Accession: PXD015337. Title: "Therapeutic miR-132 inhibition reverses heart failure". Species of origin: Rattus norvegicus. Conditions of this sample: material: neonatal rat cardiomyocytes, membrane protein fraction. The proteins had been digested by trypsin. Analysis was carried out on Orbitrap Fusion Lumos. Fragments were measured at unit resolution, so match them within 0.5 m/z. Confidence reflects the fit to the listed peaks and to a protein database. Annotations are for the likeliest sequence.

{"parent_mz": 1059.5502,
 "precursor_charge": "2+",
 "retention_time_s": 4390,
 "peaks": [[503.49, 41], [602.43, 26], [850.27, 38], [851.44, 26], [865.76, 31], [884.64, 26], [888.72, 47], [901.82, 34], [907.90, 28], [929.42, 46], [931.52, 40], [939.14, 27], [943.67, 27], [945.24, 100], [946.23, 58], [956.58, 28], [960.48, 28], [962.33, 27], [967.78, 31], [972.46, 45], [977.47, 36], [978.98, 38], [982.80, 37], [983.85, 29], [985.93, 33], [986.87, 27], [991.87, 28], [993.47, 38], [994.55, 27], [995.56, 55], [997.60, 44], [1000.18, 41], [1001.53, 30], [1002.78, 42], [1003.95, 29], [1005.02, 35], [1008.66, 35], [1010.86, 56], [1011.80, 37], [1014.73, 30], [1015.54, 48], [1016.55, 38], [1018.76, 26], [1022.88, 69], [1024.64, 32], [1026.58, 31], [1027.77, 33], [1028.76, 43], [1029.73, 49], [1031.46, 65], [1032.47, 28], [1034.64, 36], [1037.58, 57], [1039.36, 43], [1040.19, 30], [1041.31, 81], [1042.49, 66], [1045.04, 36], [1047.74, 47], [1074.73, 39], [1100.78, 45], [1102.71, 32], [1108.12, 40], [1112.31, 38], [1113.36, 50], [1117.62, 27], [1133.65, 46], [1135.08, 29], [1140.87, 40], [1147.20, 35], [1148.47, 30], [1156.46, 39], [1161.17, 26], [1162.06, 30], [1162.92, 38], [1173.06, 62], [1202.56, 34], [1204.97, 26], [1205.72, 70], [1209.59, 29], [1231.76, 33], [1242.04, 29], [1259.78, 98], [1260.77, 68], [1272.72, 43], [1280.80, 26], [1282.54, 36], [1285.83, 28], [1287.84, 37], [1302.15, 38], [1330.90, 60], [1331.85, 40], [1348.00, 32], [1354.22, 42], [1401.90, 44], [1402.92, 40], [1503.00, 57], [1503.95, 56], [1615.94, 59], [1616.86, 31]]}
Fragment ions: 503.49 y5, 602.43 y6 +V, 1074.73 y10, 1202.56 y11 +K, 1259.78 y12 +G, 1330.90 y13 +A, 1401.90 y14 +A, 1503.00 y15 +T, 1615.94 y16 +L, 945.24 y19^2 +MAA, 1002.78 y20^2 +D, 1272.72 b13, 1260.77 y12+i, 1331.85 y13+i, 1402.92 y14+i, 1503.95 y15+i, 1616.86 y16+i
Candidate: NDMAALTAAGKEVMIVGIGEK
Certainty: high
Chemical formula: C90H156N24O30S2
Share of listed intensity explained: 22%
Backbone bonds with an ion: 12 of 20
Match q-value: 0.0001